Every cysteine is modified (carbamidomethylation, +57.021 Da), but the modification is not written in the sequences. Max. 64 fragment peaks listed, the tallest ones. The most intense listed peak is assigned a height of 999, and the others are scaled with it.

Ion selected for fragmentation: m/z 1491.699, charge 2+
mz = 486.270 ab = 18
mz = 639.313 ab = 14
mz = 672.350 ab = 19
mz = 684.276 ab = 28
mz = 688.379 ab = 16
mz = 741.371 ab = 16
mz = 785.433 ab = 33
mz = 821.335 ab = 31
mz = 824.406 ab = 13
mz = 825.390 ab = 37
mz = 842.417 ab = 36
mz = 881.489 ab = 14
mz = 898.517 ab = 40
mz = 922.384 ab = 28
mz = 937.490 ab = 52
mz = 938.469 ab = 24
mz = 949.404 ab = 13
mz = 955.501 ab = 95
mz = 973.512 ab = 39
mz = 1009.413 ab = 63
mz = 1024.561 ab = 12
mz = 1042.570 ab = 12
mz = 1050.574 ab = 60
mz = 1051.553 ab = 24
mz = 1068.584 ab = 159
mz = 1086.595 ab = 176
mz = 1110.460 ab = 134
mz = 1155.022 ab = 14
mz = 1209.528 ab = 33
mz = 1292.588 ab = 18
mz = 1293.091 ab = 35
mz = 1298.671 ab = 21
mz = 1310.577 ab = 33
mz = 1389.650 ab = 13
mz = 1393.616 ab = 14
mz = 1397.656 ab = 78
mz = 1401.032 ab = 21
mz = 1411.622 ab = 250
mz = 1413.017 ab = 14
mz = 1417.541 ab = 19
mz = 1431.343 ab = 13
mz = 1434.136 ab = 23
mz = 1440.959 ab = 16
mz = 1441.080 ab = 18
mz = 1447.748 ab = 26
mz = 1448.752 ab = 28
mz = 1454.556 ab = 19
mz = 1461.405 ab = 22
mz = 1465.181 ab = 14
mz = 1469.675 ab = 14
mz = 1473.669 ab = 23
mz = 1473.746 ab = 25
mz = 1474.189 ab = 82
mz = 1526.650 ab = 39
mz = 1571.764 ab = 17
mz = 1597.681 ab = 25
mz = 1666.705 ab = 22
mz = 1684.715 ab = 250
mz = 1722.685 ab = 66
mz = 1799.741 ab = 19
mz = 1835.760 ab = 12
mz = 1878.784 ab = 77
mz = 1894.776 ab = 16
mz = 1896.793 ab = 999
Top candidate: TSPIFQWLIPDSADTTVTSTHCAYDR, probability 99%
Modifications: only the fixed ones; Molecular formula: C131H196N34O44S; Matched intensity: 77%; Cleavages seen: 17 of 25; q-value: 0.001; Protein's organism: Mus musculus; Measured neutral mass: 2981.383 Da
Fragment matches:
mz = 486.270 ab = 18 ion = internal-PIFQ
mz = 639.313 ab = 14 ion = unknown
mz = 672.350 ab = 19 ion = internal-PIFQW
mz = 684.276 ab = 28 ion = y(5)
mz = 688.379 ab = 16 ion = unknown
mz = 741.371 ab = 16 ion = unknown
mz = 785.433 ab = 33 ion = internal-PIFQWL
mz = 821.335 ab = 31 ion = y(6)
mz = 824.406 ab = 13 ion = unknown
mz = 825.390 ab = 37 ion = unknown
mz = 842.417 ab = 36 ion = b(7)-H2O
mz = 881.489 ab = 14 ion = unknown
mz = 898.517 ab = 40 ion = unknown
mz = 922.384 ab = 28 ion = y(7)
mz = 937.490 ab = 52 ion = unknown
mz = 938.469 ab = 24 ion = unknown
mz = 949.404 ab = 13 ion = unknown
mz = 955.501 ab = 95 ion = b(8)-H2O
mz = 973.512 ab = 39 ion = b(8)
mz = 1009.413 ab = 63 ion = y(8)
mz = 1024.561 ab = 12 ion = unknown
mz = 1042.570 ab = 12 ion = unknown
mz = 1050.574 ab = 60 ion = unknown
mz = 1051.553 ab = 24 ion = unknown
mz = 1068.584 ab = 159 ion = b(9)-H2O
mz = 1086.595 ab = 176 ion = b(9)
mz = 1110.460 ab = 134 ion = y(9)
mz = 1155.022 ab = 14 ion = y(20) 2+
mz = 1209.528 ab = 33 ion = y(10)
mz = 1292.588 ab = 18 ion = y(22) 2+
mz = 1293.091 ab = 35 ion = y(22) 2+ M+1
mz = 1298.671 ab = 21 ion = b(11)
mz = 1310.577 ab = 33 ion = y(11)
mz = 1389.650 ab = 13 ion = unknown
mz = 1393.616 ab = 14 ion = y(12)-H2O
mz = 1397.656 ab = 78 ion = y(24) 2+
mz = 1401.032 ab = 21 ion = unknown
mz = 1411.622 ab = 250 ion = y(12)
mz = 1413.017 ab = 14 ion = unknown
mz = 1417.541 ab = 19 ion = unknown
mz = 1431.343 ab = 13 ion = unknown
mz = 1434.136 ab = 23 ion = unknown
mz = 1440.959 ab = 16 ion = unknown
mz = 1441.080 ab = 18 ion = unknown
mz = 1447.748 ab = 26 ion = unknown
mz = 1448.752 ab = 28 ion = unknown
mz = 1454.556 ab = 19 ion = unknown
mz = 1461.405 ab = 22 ion = unknown
mz = 1465.181 ab = 14 ion = unknown
mz = 1469.675 ab = 14 ion = unknown
mz = 1473.669 ab = 23 ion = unknown
mz = 1473.746 ab = 25 ion = unknown
mz = 1474.189 ab = 82 ion = unknown
mz = 1526.650 ab = 39 ion = y(13)
mz = 1571.764 ab = 17 ion = b(14)
mz = 1597.681 ab = 25 ion = y(14)
mz = 1666.705 ab = 22 ion = y(15)-H2O
mz = 1684.715 ab = 250 ion = y(15)
mz = 1722.685 ab = 66 ion = unknown
mz = 1799.741 ab = 19 ion = y(16)
mz = 1835.760 ab = 12 ion = unknown
mz = 1878.784 ab = 77 ion = y(17)-H2O
mz = 1894.776 ab = 16 ion = unknown
mz = 1896.793 ab = 999 ion = y(17)

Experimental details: The sample derives from Mus musculus. Conditions of this sample: genotype: humanized sickle cell disease (Townes); material: urinary exosomes. Digested with trypsin. Fragmentation: CID; instrument: LTQ Orbitrap.